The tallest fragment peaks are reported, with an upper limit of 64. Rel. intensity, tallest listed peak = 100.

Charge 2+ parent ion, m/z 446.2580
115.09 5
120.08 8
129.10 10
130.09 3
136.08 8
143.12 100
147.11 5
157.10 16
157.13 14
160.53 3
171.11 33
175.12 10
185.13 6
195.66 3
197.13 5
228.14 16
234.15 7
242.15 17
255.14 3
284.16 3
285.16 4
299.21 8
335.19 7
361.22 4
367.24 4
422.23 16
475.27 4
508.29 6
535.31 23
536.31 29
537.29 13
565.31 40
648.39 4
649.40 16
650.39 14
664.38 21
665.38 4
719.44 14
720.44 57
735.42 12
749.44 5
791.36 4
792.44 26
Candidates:
1. VGAVGFSVR (99%)
Elemental formula: C40H66N12O11; Bond coverage: 7 of 8; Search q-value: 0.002; Neutral mass: 890.501 Da
Peak assignments:
immonium F	120.08
a2	129.10
b2	157.10
y1	175.12
b3	228.14
int GAVG	285.16
y3	361.22
y4	508.29
y5	565.31
y6	664.38
y7	735.42
y8	792.44

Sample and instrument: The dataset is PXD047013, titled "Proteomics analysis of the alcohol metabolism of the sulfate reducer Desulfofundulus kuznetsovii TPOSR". The sample comes from Desulfofundulus sp. TPOSR. Experimental condition: strain: TPOSR (DSM 110707); genome: GCF_011393055.1; material: cells; treatment: lactate (20 mM) as electron donor; time: mid-exponential phase. Proteins were digested with trypsin. Instrument: Orbitrap Exploris 480; fragmentation: HCD.